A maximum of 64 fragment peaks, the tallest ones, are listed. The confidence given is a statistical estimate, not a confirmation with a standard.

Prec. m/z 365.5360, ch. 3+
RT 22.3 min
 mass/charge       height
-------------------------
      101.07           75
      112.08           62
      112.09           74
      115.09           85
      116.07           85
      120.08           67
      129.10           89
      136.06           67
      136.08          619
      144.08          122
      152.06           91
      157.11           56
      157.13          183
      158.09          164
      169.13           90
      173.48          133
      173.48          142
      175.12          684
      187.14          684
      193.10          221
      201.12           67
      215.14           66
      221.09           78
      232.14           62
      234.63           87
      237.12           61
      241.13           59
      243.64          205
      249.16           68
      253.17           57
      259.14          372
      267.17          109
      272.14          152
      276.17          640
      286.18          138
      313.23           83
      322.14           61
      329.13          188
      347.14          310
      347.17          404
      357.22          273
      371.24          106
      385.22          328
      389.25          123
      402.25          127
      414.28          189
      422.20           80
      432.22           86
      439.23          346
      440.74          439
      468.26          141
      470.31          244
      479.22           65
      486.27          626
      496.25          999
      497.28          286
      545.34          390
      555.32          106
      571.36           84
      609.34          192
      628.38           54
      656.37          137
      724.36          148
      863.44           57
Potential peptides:
  TIRDIGYTR (prob. 99%)
Modified residues: none
Chemical formula: C47H79N15O15
Theoretical neutral mass: 1093.5880 Da
Bond coverage: 8 of 8
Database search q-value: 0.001
Protein match: S-adenosylmethionine synthase (metK, T0BRG5)
Residues: 73-81
Stretches of unproven order: none
Annotated peaks: y1 = 175.12, y2 = 276.17, y3 = 439.23, y4 = 496.25, y5 = 609.34, y6 = 724.36, y7(2+) = 440.74, y8(2+) = 497.28, b2 = 215.14, b3 = 371.24, b4 = 486.27, b4(2+) = 243.64, b6 = 656.37, y1-H2O = 157.11, y1-NH3 = 158.09, y2-NH3 = 259.14, y3-NH3 = 422.20, y4-NH3 = 479.22, y7-NH3 = 863.44, y7-NH3(2+) = 432.22, b4-H2O = 468.26, b4-H2O(2+) = 234.63, a2 = 187.14, a6 = 628.38, internal GY-CO = 193.10, internal GY = 221.09, internal RD = 272.14, internal GYT = 322.14, internal IRD = 385.22, immonium R-NH3 = 112.09, immonium Y = 136.08

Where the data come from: The sample is from Alicyclobacillus acidoterrestris. Sample details: material: cells; medium: AAM medium. Enzymatic digestion was performed using trypsin. Instrument used: Q Exactive HF. Fragmentation used: HCD.